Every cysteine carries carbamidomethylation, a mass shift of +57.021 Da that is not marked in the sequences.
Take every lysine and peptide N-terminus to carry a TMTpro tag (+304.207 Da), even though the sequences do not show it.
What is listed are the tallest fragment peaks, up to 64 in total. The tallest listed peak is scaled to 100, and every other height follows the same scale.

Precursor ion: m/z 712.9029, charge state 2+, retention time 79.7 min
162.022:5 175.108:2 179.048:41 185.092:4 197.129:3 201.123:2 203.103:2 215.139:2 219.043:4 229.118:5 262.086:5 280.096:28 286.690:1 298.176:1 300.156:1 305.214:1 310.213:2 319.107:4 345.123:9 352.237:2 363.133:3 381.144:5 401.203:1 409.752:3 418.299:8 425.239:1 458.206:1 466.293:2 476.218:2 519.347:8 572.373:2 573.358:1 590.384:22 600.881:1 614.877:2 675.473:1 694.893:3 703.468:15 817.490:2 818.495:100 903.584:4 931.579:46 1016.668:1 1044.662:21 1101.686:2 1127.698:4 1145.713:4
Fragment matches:
818.495 b5
931.579 b6
179.048 y1
280.096 y2
590.384 b3
1044.662 b7
703.468 b4
519.347 b2
418.299 b1
229.118 int(ID)
262.086 y2-H2O
381.144 y3
1127.698 b8-H2O
1145.713 b8
185.092 int(TT-H2O)
903.584 a6
363.133 y3-H2O
197.129 int(LT-H2O)
201.123 int(ID-CO)
215.139 int(LT)
203.103 int(TT)
572.373 b3-H2O
175.108 int(TT-CO)
476.218 y4-H2O
675.473 a4
300.156 int(AID)
305.214 whole tag
401.203 int(TAID)
1016.668 a7
Likeliest peptide: LTAIDILTTC 99%
Modified residues: only the fixed ones | Calculated monoisotopic mass: 1423.7917 Da | Mass error: -0.3 ppm | Bonds covered: 9 of 9 | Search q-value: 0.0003 | Protein: U5 small nuclear ribonucleoprotein 200 kDa helicase (Snrnp200, Q6P4T2) | Protein positions: 1571-1580 | Species: Mus musculus | Cleavage: one end was not made by the enzyme | Stretches of unproven order: none

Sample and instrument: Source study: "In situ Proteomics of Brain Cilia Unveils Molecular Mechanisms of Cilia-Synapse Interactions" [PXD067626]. Organism of origin: Mus musculus. Cleavage enzyme: trypsin. Fragmentation was done with HCD.